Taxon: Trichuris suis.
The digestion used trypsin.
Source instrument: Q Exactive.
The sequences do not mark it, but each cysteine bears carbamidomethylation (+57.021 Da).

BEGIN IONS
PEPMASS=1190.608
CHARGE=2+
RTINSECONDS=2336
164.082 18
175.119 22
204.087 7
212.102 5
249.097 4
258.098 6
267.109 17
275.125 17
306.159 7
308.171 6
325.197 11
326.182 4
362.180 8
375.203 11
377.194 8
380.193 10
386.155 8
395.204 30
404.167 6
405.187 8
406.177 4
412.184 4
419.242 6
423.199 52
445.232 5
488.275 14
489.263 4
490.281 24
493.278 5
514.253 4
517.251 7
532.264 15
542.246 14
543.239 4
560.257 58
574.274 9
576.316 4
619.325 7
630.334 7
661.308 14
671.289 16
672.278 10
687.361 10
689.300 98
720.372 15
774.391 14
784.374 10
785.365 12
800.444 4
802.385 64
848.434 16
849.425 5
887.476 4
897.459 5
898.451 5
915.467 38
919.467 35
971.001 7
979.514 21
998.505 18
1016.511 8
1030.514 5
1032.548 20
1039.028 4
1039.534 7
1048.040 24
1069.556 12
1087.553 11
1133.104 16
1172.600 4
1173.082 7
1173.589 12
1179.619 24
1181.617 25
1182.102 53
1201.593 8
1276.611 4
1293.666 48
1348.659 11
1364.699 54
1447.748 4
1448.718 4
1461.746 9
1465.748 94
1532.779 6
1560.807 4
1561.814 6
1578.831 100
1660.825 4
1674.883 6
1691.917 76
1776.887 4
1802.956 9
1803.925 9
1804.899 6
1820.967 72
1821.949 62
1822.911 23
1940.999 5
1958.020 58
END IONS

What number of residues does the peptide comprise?
Length: 21 residues.

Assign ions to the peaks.
- 175.119: y_1
- 249.097: HE-18 internal
- 267.109: HE internal
- 275.125: HH internal
- 306.159: y_2
- 308.171: GLH internal
- 362.180: HEI-18 internal
- 375.203: NFL internal
- 380.193: HEI internal
- 386.155: HHE-18 internal
- 395.204: a_4
- 404.167: HHE internal
- 405.187: b_4-18
- 406.177: b_4-17
- 419.242: y_3
- 423.199: b_4
- 445.232: GLHH internal
- 490.281: y_4
- 493.278: HEIL internal
- 517.251: LHHE internal
- 532.264: a_5
- 542.246: b_5-18
- 560.257: b_5
- 619.325: y_5
- 661.308: a_6
- 671.289: b_6-18
- 672.278: b_6-17
- 689.300: b_6
- 720.372: y_6
- 774.391: a_7
- 784.374: b_7-18
- 785.365: b_7-17
- 802.385: b_7
- 848.434: y_7
- 887.476: a_8
- 897.459: b_8-18
- 898.451: b_8-17
- 915.467: b_8
- 919.467: y_8
- 971.001: y_17-17^2
- 979.514: y_17^2
- 998.505: b_9-18
- 1016.511: b_9
- 1032.548: y_9
- 1039.028: y_18-18^2
- 1039.534: y_18-17^2
- 1048.040: y_18^2
- 1087.553: b_10
- 1133.104: y_20^2
- 1179.619: y_10
- 1182.102: p-17^2
- 1201.593: b_11
- 1293.666: y_11
- 1348.659: b_12
- 1364.699: y_12
- 1447.748: y_13-18
- 1448.718: y_13-17
- 1461.746: b_13
- 1465.748: y_13
- 1532.779: b_14
- 1560.807: y_14-18
- 1561.814: y_14-17
- 1578.831: y_14
- 1674.883: y_15-17
- 1691.917: y_15
- 1802.956: y_16-18
- 1803.925: y_16-17
- 1820.967: y_16
- 1940.999: y_17-17
- 1958.020: y_17

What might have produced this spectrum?
N[Deamidated]GLHHEILTANFLAQTEALMR
Match probability: 0.99

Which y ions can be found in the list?
y1, y2, y3, y4, y5, y6, y7, y8, y9, y10, y11, y12, y13, y14, y15, y16, y17, y18 and y20.